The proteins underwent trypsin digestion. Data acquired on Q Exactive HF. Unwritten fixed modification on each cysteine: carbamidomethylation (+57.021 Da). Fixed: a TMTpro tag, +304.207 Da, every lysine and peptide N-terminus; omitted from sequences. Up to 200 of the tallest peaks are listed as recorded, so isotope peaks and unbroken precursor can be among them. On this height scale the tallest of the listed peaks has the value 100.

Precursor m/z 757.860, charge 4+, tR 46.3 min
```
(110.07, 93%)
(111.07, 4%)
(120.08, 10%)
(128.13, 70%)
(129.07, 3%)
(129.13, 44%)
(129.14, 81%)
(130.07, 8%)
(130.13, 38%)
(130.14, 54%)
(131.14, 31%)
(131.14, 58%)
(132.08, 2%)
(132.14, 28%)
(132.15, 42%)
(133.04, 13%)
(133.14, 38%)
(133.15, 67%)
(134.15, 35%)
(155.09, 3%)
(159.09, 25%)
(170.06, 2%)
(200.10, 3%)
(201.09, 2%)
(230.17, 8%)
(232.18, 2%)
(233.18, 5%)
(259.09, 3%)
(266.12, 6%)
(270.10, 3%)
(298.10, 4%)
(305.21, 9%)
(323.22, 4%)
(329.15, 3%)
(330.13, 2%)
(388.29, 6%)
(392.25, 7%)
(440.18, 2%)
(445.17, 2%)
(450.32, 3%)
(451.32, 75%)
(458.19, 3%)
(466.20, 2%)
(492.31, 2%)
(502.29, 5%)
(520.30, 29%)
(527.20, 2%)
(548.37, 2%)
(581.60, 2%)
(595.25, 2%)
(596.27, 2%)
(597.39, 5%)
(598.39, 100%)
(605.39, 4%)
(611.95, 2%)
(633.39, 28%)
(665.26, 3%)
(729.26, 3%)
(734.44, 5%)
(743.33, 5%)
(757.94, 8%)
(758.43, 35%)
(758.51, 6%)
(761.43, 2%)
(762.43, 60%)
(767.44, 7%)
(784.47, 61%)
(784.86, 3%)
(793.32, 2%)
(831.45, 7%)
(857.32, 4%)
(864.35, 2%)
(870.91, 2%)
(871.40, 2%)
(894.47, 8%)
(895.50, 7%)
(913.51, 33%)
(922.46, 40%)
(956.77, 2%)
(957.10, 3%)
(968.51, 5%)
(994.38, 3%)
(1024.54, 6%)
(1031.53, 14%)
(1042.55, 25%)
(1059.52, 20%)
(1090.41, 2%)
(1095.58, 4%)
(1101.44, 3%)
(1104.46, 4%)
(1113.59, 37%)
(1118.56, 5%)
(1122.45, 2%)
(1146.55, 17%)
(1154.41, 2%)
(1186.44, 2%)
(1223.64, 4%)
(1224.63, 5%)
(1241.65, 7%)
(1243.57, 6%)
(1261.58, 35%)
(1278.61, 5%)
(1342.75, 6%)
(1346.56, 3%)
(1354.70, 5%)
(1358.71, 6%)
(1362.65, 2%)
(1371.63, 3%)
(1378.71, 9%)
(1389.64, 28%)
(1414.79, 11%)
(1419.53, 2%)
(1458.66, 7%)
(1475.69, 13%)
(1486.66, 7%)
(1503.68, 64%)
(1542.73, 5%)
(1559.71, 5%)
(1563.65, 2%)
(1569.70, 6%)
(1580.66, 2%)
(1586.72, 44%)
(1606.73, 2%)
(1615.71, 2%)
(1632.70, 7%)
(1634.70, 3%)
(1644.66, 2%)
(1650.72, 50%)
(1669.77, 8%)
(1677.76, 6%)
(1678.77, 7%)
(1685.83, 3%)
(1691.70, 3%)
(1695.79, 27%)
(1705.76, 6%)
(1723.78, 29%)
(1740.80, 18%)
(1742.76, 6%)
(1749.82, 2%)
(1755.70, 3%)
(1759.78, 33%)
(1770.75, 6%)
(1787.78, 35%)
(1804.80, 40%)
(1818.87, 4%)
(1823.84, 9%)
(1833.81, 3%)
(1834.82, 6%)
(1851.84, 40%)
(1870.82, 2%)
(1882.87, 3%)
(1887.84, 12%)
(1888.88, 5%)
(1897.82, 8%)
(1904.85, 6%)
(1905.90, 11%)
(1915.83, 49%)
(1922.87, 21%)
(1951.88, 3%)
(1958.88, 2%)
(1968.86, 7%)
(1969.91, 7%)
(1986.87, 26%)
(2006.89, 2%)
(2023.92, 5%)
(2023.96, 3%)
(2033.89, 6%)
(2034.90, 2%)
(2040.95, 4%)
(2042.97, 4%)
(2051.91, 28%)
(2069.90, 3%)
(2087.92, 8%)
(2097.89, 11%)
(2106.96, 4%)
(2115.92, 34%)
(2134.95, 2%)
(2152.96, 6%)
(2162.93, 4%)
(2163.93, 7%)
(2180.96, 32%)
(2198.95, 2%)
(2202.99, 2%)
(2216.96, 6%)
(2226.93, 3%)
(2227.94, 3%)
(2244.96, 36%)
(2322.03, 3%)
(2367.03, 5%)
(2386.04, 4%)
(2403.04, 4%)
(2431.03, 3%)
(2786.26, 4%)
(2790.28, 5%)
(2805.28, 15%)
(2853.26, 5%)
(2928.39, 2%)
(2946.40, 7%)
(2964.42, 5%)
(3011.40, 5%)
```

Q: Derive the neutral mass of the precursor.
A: 3027.411 Da. Working: subtract the proton mass 1.00728 from the m/z, then multiply by 4.

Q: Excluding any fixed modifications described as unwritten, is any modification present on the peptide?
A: The answer is yes: oxidation on M11.

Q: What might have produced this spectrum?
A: SQLECHSDQNM[+15.9949]HQAEEWFK, 0.99

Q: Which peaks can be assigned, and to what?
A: imm. H 110.07 | imm. H isotope 111.07 | imm. F 120.08 | reporter ion 128.13 | reporter ion 129.13 | reporter ion 129.14 | reporter ion 130.13 | reporter ion 130.14 | reporter ion 131.14 | reporter ion 131.14 | reporter ion 132.14 | reporter ion 132.15 | imm. C(cam) 133.04 | reporter ion 133.14 | reporter ion 133.15 | reporter ion 134.15 | imm. W 159.09 | int QA 200.10 | int AE 201.09 | int EE 259.09 | int HQ 266.12 | int CH-28 270.10 | int CH 298.10 | tag ion 305.21 | int QAE 329.15 | int AEE 330.13 | b1 392.25 | int EEW 445.17 | y1 451.32 | int QAEE 458.19 | int HQAE 466.20 | a2 492.31 | b2-18 502.29 | b2 520.30 | int QNM[+15.9949]H 527.20 | y2 598.39 | a3 605.39 | b3 633.39 | a4 734.44 | b4 762.43 | y3-17 767.44 | y3 784.47 | a5 894.47 | y4-18 895.50 | y4 913.51 | b5 922.46 | y5-18 1024.54 | a6 1031.53 | y5 1042.55 | b6 1059.52 | y6-18 1095.58 | y6 1113.59 | a7 1118.56 | b7 1146.55 | y7-18 1223.64 | y7-17 1224.63 | y7 1241.65 | b8-18 1243.57 | b8 1261.58 | b9-18 1371.63 | y8 1378.71 | b9 1389.64 | a10 1475.69 | b10-17 1486.66 | b10 1503.68 | b11-64 1586.72 | b11-18 1632.70 | b11 1650.72 | b12-64 1723.78 | y11-18 1749.82 | a12 1759.78 | b12-17 1770.75 | b12 1787.78 | y12-64 1818.87 | b13-64 1851.84 | y12 1882.87 | a13 1887.84 | b13-18 1897.82 | y13-64 1905.90 | b13 1915.83 | b14-64 1922.87 | y13-18 1951.88 | a14 1958.88 | b14-18 1968.86 | y13 1969.91 | b14 1986.87 | y14-64 2042.97 | b15-64 2051.91 | a15 2087.92 | b15-18 2097.89 | y14 2106.96 | b15 2115.92 | b16-64 2180.96 | y15-64 2202.99 | a16 2216.96 | b16-18 2226.93 | b16-18 isotope 2227.94 | b16 2244.96 | b17-64 2367.03 | a17 2403.04 | b17 2431.03

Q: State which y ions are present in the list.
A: y1, y2, y3, y4, y5, y6, y7, y8, y12, y13 and y14.